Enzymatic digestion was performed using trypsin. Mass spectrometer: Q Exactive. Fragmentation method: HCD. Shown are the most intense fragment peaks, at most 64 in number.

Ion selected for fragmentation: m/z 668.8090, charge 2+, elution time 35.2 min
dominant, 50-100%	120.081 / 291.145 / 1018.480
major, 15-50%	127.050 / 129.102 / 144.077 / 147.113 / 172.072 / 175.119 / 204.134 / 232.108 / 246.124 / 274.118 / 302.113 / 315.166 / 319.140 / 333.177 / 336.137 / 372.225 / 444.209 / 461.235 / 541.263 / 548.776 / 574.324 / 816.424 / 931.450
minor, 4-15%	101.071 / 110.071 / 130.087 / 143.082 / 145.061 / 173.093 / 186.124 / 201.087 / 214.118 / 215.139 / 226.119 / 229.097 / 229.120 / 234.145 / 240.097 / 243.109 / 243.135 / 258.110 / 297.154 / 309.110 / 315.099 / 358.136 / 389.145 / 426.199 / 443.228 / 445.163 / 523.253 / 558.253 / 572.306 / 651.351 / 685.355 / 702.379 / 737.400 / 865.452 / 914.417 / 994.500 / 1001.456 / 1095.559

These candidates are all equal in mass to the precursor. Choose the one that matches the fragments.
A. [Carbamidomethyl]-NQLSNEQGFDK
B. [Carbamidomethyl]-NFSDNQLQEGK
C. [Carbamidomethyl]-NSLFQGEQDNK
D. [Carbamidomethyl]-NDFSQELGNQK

Best fit: B

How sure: probable, 85%
Marked peaks: 101.071 immonium Q, 120.081 immonium F, 129.102 y1-H2O, 130.087 y1-NH3, 144.077 a1, 147.113 y1, 172.072 b1, 186.124 y2-H2O, 204.134 y2, 240.097 int. QE-H2O, 243.109 int. NQ, 258.110 int. QE, 291.145 a2, 302.113 b2-NH3, 315.166 y3-H2O, 319.140 b2, 333.177 y3, 358.136 int. DNQ, 389.145 b3-NH3, 443.228 y4-H2O, 444.209 y4-NH3, 461.235 y4, 574.324 y5, 685.355 y6-NH3, 702.379 y6, 816.424 y7, 914.417 y8-NH3, 931.450 y8, 1001.456 y9-NH3, 1018.480 y9